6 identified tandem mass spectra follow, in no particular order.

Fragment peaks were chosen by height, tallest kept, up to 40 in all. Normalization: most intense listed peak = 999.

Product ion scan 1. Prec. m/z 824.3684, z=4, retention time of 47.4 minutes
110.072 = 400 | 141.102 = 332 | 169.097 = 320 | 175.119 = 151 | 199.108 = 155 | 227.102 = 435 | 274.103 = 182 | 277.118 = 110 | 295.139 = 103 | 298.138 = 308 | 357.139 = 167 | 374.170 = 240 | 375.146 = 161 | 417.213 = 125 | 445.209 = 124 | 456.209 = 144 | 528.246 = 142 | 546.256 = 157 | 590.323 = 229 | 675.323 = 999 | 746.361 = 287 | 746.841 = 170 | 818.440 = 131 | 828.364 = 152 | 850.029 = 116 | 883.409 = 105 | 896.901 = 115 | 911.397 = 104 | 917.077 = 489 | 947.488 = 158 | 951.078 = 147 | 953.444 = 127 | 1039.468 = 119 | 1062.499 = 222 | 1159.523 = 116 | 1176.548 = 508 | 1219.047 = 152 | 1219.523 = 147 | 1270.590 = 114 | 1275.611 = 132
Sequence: APEFTPSQTEEGDLHYGHGEAGTHAPGMSQR
ID confidence: good, 90%
Interpreted peaks:
110.072 = 400 [imm H] | 141.102 = 332 [a2+] | 169.097 = 320 [b2+] | 175.119 = 151 [y1+] | 199.108 = 155 [int(TP)] | 227.102 = 435 [int(PE)] | 274.103 = 182 [?] | 277.118 = 110 [int(EF)] | 295.139 = 103 [y8+++] | 298.138 = 308 [b3+] | 357.139 = 167 [?] | 374.170 = 240 [int(PEF)] | 375.146 = 161 [?] | 417.213 = 125 [a4+] | 445.209 = 124 [b4+] | 456.209 = 144 [?] | 528.246 = 142 [b5-H2O+] | 546.256 = 157 [b5+] | 590.323 = 229 [?] | 675.323 = 999 [y6+] | 746.361 = 287 [y7+] | 746.841 = 170 [y15++] | 818.440 = 131 [?] | 828.364 = 152 [y16++] | 850.029 = 116 [?] | 883.409 = 105 [y8+] | 896.901 = 115 [y17++] | 911.397 = 104 [?] | 917.077 = 489 [y26+++] | 947.488 = 158 [?] | 951.078 = 147 [?] | 953.444 = 127 [y18++] | 1039.468 = 119 [y20++] | 1062.499 = 222 [?] | 1159.523 = 116 [?] | 1176.548 = 508 [?] | 1219.047 = 152 [y23++] | 1219.523 = 147 [?] | 1270.590 = 114 [?] | 1275.611 = 132 [?]

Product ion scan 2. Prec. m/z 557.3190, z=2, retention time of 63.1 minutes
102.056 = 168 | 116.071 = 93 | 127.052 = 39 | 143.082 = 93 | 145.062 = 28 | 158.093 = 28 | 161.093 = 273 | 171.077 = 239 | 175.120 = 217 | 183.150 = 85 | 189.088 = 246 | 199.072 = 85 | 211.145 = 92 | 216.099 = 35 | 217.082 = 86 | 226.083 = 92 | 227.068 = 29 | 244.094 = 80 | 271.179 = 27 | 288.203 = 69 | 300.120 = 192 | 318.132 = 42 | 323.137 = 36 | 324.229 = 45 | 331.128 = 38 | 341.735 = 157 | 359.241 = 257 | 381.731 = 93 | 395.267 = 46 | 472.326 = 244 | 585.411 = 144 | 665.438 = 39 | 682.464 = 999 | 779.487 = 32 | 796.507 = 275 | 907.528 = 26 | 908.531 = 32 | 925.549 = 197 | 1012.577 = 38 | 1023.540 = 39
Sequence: TSENPLLALR
ID confidence: firm, 99%
Interpreted peaks:
102.056 = 168 [imm E] | 116.071 = 93 [?] | 127.052 = 39 [?] | 143.082 = 93 [?] | 145.062 = 28 [?] | 158.093 = 28 [y1-NH3+] | 161.093 = 273 [a2+] | 171.077 = 239 [b2-H2O+] | 175.120 = 217 [y1+] | 183.150 = 85 [int(PL-CO)] | 189.088 = 246 [b2+] | 199.072 = 85 [int(SE-H2O)] | 211.145 = 92 [int(PL)] | 216.099 = 35 [int(EN-CO)] | 217.082 = 86 [int(SE)] | 226.083 = 92 [int(EN-H2O)] | 227.068 = 29 [?] | 244.094 = 80 [int(EN)] | 271.179 = 27 [y2-NH3+] | 288.203 = 69 [y2+] | 300.120 = 192 [b3-H2O+] | 318.132 = 42 [b3+] | 323.137 = 36 [?] | 324.229 = 45 [int(PLL)] | 331.128 = 38 [int(SEN)] | 341.735 = 157 [y6++] | 359.241 = 257 [y3+] | 381.731 = 93 [?] | 395.267 = 46 [int(PLLA)] | 472.326 = 244 [y4+] | 585.411 = 144 [y5+] | 665.438 = 39 [y6-NH3+] | 682.464 = 999 [y6+] | 779.487 = 32 [y7-NH3+] | 796.507 = 275 [y7+] | 907.528 = 26 [?] | 908.531 = 32 [y8-NH3+] | 925.549 = 197 [y8+] | 1012.577 = 38 [y9+] | 1023.540 = 39 [?]

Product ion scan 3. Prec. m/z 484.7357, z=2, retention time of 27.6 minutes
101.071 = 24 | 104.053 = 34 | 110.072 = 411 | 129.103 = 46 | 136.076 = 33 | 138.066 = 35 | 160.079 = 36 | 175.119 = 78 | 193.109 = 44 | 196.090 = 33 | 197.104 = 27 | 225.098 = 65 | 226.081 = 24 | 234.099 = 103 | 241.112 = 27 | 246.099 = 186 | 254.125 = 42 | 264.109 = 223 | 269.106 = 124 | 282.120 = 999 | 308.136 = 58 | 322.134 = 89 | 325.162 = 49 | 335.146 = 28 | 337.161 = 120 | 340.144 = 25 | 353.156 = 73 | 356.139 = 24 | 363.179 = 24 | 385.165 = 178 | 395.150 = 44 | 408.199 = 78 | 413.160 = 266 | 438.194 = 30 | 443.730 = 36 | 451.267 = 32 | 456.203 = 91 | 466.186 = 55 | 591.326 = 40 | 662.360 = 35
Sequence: QNAGM[Oxidation]YLR
ID confidence: good, 90%
Interpreted peaks:
101.071 = 24 [a1+] | 104.053 = 34 [imm M] | 110.072 = 411 [?] | 129.103 = 46 [?] | 136.076 = 33 [imm Y] | 138.066 = 35 [?] | 160.079 = 36 [?] | 175.119 = 78 [y1+] | 193.109 = 44 [?] | 196.090 = 33 [?] | 197.104 = 27 [?] | 225.098 = 65 [b2-H2O+] | 226.081 = 24 [b2-NH3+] | 234.099 = 103 [?] | 241.112 = 27 [?] | 246.099 = 186 [?] | 254.125 = 42 [?] | 264.109 = 223 [?] | 269.106 = 124 [?] | 282.120 = 999 [?] | 308.136 = 58 [?] | 322.134 = 89 [?] | 325.162 = 49 [?] | 335.146 = 28 [?] | 337.161 = 120 [?] | 340.144 = 25 [?] | 353.156 = 73 [b4-H2O+] | 356.139 = 24 [?] | 363.179 = 24 [?] | 385.165 = 178 [?] | 395.150 = 44 [?] | 408.199 = 78 [?] | 413.160 = 266 [?] | 438.194 = 30 [?] | 443.730 = 36 [?] | 451.267 = 32 [y3+] | 456.203 = 91 [?] | 466.186 = 55 [?] | 591.326 = 40 [y5-CH4SO+] | 662.360 = 35 [y6-CH4SO+]

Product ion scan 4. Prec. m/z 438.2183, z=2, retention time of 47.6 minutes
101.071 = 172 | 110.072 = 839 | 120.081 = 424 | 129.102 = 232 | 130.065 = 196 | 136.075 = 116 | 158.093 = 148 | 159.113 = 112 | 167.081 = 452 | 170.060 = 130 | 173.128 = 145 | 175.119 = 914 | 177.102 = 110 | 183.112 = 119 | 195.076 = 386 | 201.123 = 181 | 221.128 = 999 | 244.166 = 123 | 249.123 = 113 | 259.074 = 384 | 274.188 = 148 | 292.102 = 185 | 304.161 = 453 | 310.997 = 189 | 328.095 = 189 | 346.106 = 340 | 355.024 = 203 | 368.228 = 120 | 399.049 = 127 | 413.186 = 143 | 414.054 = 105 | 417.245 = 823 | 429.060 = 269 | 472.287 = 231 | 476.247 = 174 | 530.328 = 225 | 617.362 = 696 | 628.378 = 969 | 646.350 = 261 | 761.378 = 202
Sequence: [Gln->pyro-Glu]-QM[Oxidation]SLLER
ID confidence: firm, 99%
Interpreted peaks:
101.071 = 172 [imm Q] | 110.072 = 839 [?] | 120.081 = 424 [?] | 129.102 = 232 [?] | 130.065 = 196 [?] | 136.075 = 116 [?] | 158.093 = 148 [y1-NH3+] | 159.113 = 112 [?] | 167.081 = 452 [?] | 170.060 = 130 [?] | 173.128 = 145 [?] | 175.119 = 914 [y1+] | 177.102 = 110 [?] | 183.112 = 119 [?] | 195.076 = 386 [b2-CH4SO+] | 201.123 = 181 [?] | 221.128 = 999 [?] | 244.166 = 123 [?] | 249.123 = 113 [?] | 259.074 = 384 [b2+] | 274.188 = 148 [?] | 292.102 = 185 [?] | 304.161 = 453 [y2+] | 310.997 = 189 [?] | 328.095 = 189 [b3-H2O+] | 346.106 = 340 [b3+] | 355.024 = 203 [?] | 368.228 = 120 [?] | 399.049 = 127 [?] | 413.186 = 143 [?] | 414.054 = 105 [?] | 417.245 = 823 [y3+] | 429.060 = 269 [?] | 472.287 = 231 [?] | 476.247 = 174 [?] | 530.328 = 225 [y4+] | 617.362 = 696 [y5+] | 628.378 = 969 [?] | 646.350 = 261 [?] | 761.378 = 202 [?]

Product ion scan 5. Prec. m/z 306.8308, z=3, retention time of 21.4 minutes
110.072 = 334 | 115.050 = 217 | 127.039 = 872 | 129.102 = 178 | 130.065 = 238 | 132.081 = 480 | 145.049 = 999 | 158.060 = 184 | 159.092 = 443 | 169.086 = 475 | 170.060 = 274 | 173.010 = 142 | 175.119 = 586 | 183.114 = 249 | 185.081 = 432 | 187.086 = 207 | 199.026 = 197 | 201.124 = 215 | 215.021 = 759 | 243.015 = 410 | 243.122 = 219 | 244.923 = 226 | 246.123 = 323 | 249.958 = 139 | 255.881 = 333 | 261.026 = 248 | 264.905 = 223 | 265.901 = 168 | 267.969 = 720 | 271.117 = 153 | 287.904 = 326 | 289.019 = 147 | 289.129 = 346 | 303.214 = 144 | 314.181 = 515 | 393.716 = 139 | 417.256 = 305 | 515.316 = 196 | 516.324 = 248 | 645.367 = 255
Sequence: SWEVNKR
ID confidence: firm, 99%
Interpreted peaks:
110.072 = 334 [?] | 115.050 = 217 [?] | 127.039 = 872 [?] | 129.102 = 178 [?] | 130.065 = 238 [?] | 132.081 = 480 [?] | 145.049 = 999 [?] | 158.060 = 184 [?] | 159.092 = 443 [imm W] | 169.086 = 475 [?] | 170.060 = 274 [?] | 173.010 = 142 [?] | 175.119 = 586 [y1+] | 183.114 = 249 [?] | 185.081 = 432 [?] | 187.086 = 207 [?] | 199.026 = 197 [?] | 201.124 = 215 [?] | 215.021 = 759 [?] | 243.015 = 410 [?] | 243.122 = 219 [?] | 244.923 = 226 [?] | 246.123 = 323 [a2+] | 249.958 = 139 [?] | 255.881 = 333 [?] | 261.026 = 248 [?] | 264.905 = 223 [?] | 265.901 = 168 [?] | 267.969 = 720 [?] | 271.117 = 153 [?] | 287.904 = 326 [?] | 289.019 = 147 [?] | 289.129 = 346 [?] | 303.214 = 144 [y2+] | 314.181 = 515 [y5-H2O++] | 393.716 = 139 [?] | 417.256 = 305 [y3+] | 515.316 = 196 [?] | 516.324 = 248 [y4+] | 645.367 = 255 [y5+]

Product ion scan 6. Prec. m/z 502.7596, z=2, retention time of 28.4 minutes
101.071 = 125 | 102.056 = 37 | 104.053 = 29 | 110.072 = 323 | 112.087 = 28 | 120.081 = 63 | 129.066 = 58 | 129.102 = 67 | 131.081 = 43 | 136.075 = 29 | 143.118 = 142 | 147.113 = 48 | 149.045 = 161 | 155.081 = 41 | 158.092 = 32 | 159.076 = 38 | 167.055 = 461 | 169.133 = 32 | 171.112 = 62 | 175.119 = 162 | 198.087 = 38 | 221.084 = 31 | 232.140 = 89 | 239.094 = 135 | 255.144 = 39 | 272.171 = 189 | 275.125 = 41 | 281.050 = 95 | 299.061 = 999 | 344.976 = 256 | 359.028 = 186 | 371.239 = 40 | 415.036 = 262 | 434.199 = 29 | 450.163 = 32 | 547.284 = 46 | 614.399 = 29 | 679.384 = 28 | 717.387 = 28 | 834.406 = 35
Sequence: VAAAQYEPR
ID confidence: good, 90%
Interpreted peaks:
101.071 = 125 [imm Q] | 102.056 = 37 [imm E] | 104.053 = 29 [?] | 110.072 = 323 [?] | 112.087 = 28 [imm R-NH3] | 120.081 = 63 [?] | 129.066 = 58 [?] | 129.102 = 67 [?] | 131.081 = 43 [?] | 136.075 = 29 [imm Y] | 143.118 = 142 [a2+] | 147.113 = 48 [?] | 149.045 = 161 [?] | 155.081 = 41 [?] | 158.092 = 32 [y1-NH3+] | 159.076 = 38 [?] | 167.055 = 461 [?] | 169.133 = 32 [?] | 171.112 = 62 [b2+] | 175.119 = 162 [y1+] | 198.087 = 38 [?] | 221.084 = 31 [?] | 232.140 = 89 [?] | 239.094 = 135 [?] | 255.144 = 39 [y2-NH3+] | 272.171 = 189 [y2+] | 275.125 = 41 [?] | 281.050 = 95 [?] | 299.061 = 999 [?] | 344.976 = 256 [?] | 359.028 = 186 [?] | 371.239 = 40 [?] | 415.036 = 262 [?] | 434.199 = 29 [?] | 450.163 = 32 [?] | 547.284 = 46 [?] | 614.399 = 29 [?] | 679.384 = 28 [?] | 717.387 = 28 [?] | 834.406 = 35 [y7+]

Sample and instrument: Digestion of the proteins employed trypsin. For these measurements the instrument was Q Exactive HF and fragmentation was done by HCD.